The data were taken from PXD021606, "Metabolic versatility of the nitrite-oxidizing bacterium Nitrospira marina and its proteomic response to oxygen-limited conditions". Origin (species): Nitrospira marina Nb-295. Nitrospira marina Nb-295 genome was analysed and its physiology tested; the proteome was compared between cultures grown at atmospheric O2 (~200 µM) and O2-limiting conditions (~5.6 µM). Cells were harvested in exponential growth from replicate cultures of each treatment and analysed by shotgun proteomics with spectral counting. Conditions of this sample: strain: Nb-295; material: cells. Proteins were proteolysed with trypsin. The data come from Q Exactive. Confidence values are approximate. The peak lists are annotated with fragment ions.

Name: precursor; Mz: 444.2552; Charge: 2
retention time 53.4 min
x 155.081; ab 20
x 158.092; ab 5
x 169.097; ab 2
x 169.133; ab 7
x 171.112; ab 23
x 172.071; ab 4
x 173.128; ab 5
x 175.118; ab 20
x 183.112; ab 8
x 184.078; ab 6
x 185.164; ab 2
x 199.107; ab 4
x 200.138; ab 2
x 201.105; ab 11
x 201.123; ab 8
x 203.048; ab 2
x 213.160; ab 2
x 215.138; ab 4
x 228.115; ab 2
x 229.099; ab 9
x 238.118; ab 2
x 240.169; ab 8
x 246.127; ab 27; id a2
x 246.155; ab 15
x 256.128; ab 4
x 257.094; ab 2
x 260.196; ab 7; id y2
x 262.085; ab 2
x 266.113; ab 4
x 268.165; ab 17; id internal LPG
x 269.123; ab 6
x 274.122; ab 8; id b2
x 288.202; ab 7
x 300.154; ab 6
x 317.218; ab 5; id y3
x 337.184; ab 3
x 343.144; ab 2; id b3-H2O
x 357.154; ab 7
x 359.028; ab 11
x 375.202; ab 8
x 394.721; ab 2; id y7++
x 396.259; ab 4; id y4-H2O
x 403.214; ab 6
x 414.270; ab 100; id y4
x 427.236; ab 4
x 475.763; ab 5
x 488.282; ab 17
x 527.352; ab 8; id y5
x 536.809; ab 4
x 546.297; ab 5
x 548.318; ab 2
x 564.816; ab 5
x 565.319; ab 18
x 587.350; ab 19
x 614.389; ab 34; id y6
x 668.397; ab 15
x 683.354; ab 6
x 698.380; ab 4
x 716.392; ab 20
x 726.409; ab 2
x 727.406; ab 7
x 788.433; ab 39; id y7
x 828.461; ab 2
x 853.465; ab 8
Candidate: VC[Propionamide]SLPGIK
How sure: fairly high, 90%
PTMs: propionamide on C2
Chemical formula: C39H70N10O11S
Precursor mass error: +1.4 ppm
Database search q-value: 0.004
Precursor neutral mass: 886.496 Da